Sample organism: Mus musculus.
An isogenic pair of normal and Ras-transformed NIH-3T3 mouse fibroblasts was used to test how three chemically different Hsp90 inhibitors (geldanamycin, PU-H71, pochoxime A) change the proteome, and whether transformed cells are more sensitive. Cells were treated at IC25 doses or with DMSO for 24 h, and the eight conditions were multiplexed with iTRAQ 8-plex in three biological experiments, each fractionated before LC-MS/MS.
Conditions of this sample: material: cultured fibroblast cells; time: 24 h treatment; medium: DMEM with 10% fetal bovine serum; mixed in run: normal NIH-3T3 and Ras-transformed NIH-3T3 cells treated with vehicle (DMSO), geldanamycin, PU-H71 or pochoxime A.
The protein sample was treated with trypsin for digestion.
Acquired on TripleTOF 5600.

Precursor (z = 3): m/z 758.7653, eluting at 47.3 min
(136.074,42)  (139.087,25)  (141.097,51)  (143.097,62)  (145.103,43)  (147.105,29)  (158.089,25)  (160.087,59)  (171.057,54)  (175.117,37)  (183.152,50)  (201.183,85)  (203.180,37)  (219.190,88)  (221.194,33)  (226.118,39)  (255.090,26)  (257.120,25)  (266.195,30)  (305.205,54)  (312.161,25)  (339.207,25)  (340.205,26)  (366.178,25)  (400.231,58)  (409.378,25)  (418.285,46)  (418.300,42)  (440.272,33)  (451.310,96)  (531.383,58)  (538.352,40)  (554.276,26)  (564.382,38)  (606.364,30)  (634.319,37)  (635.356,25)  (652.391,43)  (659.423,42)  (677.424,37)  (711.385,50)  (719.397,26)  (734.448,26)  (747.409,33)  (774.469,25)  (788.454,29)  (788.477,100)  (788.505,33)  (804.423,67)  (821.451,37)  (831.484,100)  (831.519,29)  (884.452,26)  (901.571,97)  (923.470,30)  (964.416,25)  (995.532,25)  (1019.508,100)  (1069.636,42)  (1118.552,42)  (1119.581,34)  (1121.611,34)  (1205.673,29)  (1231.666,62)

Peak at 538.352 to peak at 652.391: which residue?
The two peaks differ by 114.039; this matches asparagine (N), residue mass 114.043.

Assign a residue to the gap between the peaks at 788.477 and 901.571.
The separation is 113.094, consistent with leucine or isoleucine (L/I) at residue mass 113.084.

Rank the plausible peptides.
#1 [+304.2054]-ILQELPAPLLDDNSK[+304.2054] - 0.90

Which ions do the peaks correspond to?
b1 (418.30), y1 (451.31), b2 (531.38), y2 (538.35), y3-17 (635.36), y3 (652.39), b4 (788.48), b5 (901.57), y6 (995.53), b7 (1069.64), y8 (1205.67)